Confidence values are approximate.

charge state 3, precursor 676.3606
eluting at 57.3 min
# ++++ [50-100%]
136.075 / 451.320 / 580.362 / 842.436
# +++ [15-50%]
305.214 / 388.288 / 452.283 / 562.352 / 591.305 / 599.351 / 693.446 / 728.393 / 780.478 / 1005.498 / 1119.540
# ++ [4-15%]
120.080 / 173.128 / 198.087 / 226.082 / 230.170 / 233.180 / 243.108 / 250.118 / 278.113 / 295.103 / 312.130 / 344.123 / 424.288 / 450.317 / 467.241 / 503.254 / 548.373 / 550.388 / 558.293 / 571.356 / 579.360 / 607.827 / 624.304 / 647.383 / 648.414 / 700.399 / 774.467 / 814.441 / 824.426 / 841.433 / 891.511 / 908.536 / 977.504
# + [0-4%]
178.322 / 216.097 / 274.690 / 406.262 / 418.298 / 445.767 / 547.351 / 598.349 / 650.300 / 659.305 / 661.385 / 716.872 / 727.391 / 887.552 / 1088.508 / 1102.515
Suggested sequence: (+304.21)-FFENYNQSLEK(+304.21)
Chance of being right: 99%
Could also be: -
Chemical formula: C81[13C]14H141N17[15N]4O27 | Precursor error: -2.8 ppm | Explained intensity: 74% | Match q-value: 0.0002 | Protein: Superkiller complex protein 3 (SKIC3, Q6PGP7) | Position in protein: 1316-1326 | Neutral mass: 2026.060 Da | Order not shown by the fragments: none
Identified fragments:
120.080	F immonium
136.075	Y immonium
198.087	internal-QS-H2O
216.097	internal-QS
243.108	internal-NQ
250.118	internal-NY-CO
278.113	internal-NY
305.214	whole tag
424.288	a1
445.767	y5-H2O 2+
451.320	y1
452.283	b1
562.352	y2-H2O
571.356	a2
580.362	y2
599.351	b2
693.446	y3
700.399	a3
728.393	b3
780.478	y4
814.441	a4
824.426	b4-H2O
842.436	b4
891.511	y5-NH3
908.536	y5
977.504	a5
1005.498	b5
1102.515	b6-NH3
1119.540	b6

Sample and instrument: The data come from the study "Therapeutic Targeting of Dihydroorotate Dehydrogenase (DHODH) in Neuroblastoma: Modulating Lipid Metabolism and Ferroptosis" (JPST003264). Taxon: Homo sapiens. The study tests whether the multi-kinase inhibitor Regorafenib acts through DHODH inhibition in neuroblastoma. Proteomes of SK-N-BE(2)C cells treated with Regorafenib or DMSO were compared with DHODH shRNA knockdown and LacZ control cells, three biological replicates each. All samples were multiplexed in one TMTpro 18-plex set and fractionated. Conditions of this sample: strain: SK-N-BE(2)C; material: cells; medium: DMEM with 10% fetal bovine serum; mixed conditions: Regorafenib vs DMSO vehicle, DHODH shRNA knockdown vs LacZ control; fraction: fraction 7. Digestion protease: trypsin. Acquired on Orbitrap Fusion Lumos with HCD.